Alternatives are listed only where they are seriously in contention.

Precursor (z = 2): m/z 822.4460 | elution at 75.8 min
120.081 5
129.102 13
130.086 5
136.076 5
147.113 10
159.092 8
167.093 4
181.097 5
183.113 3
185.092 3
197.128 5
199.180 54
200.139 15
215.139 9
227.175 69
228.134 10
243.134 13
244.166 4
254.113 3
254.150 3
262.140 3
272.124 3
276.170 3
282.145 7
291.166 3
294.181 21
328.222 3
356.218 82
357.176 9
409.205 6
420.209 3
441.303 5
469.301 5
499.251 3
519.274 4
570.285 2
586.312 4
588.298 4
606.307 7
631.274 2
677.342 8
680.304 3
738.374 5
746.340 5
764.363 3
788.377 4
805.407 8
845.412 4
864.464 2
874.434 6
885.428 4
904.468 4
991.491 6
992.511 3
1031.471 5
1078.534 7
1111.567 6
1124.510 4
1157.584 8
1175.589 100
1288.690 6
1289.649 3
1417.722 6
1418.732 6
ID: IIEIPSSVQASVEGSK - very high
Formula: C71H122N18O26
Calculated monoisotopic mass: 1642.8778 Da
Error: -0.2 ppm
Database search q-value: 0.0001
Order not shown by the fragments: G14-S15
Interpreted peaks:
ion	m/z
y12	1175.589
b3	356.218
b2	227.175
a2	199.180
int. VQ-CO	200.139
y1-H2O	129.102
int. IE	243.134
int. VQ	228.134
y1	147.113
int. IE-CO	215.139
y7	677.342
y8	805.407
y12-H2O	1157.584
y11	1078.534
y6	606.307
y14 isotope	1418.732
y14	1417.722
y1-NH3	130.086
a4	441.303
b4	469.301
y12(2+)	588.298
y5	519.274
y8-NH3	788.377
y9	904.468
y3	291.166
int. PSS-H2O	254.113
y4	420.209
int. PSSVQ	499.251
int. PSS	272.124
int. PS	185.092
a3	328.222
int. PSSVQA	570.285

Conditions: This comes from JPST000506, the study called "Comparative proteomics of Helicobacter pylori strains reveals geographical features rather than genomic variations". Experimental condition: organism: Helicobacter pylori. Proteolysis was carried out with trypsin.